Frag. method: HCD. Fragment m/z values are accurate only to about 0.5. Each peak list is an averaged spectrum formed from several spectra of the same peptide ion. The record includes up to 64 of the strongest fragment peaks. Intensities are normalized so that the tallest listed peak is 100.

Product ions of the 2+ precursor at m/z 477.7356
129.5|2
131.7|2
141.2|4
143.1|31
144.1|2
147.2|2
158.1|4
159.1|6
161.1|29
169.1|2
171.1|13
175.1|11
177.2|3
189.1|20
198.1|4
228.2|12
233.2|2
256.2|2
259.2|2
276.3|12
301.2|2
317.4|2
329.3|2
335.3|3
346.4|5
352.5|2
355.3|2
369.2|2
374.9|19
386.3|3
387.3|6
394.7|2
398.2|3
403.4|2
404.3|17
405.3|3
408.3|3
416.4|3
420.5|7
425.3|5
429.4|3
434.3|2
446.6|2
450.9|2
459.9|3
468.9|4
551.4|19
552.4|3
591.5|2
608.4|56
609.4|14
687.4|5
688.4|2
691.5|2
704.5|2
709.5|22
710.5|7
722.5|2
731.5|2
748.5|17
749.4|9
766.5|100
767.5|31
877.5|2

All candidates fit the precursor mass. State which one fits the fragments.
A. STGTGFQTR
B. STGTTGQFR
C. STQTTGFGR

A, which is STGTGFQTR. Counting the matched b and y ions gives 10 for A, 7 for B and 5 for C.

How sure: 99%
Interpreted peaks:
y1-NH3	158.1
a2	161.1
b2-H2O	171.1
y1	175.1
b2	189.1
b3-H2O	228.2
y2-NH3	259.2
y2	276.3
b4-H2O	329.3
y7-H2O^2	374.9
y3-NH3	387.3
y3 or b5	404.3
precursor-H2O^2	468.9
y4 or b6	551.4
y5-NH3	591.5
y5	608.4
y5 13C	609.4
y6-H2O	691.5
y6	709.5
y6 13C	710.5
y7-H2O	748.5
y7	766.5
y7 13C	767.5